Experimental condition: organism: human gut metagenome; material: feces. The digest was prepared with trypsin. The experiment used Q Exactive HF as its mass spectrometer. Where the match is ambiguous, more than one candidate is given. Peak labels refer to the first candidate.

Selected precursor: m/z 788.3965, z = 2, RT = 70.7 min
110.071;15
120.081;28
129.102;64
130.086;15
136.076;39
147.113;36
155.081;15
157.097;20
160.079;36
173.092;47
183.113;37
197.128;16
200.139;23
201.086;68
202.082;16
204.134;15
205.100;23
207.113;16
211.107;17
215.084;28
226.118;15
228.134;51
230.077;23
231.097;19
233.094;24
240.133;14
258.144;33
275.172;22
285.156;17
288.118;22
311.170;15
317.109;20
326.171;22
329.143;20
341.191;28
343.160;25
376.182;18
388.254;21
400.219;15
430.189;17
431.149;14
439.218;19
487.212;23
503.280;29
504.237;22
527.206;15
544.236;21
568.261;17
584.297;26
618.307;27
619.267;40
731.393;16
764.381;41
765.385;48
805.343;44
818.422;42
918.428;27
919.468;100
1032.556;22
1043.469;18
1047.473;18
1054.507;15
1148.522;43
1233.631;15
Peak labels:
147.113: y1 +K
275.172: y2 +Q
388.254: y3 +L
503.280: y4 +D
618.307: y5 +D
731.393: y6 +L
818.422: y7 +S
919.468: y8 +T
1032.556: y9 +I
1233.631: y11 +SN
228.134: b2 +IN
343.160: b3 +D
430.189: b4 +S
544.236: b5 +N
129.102: y1-H2O
130.086: y1-NH3
258.144: y2-NH3
211.107: b2-NH3
527.206: b5-NH3
200.139: a2
317.109: internal NDS
431.149: internal NDSN
Peptide call: INDSNITSLDDLQK (0.99)
Modified residues: none
Elemental formula: C65H110N18O27
Theoretical neutral mass: 1574.7788 Da
Mass error: -0.2 ppm
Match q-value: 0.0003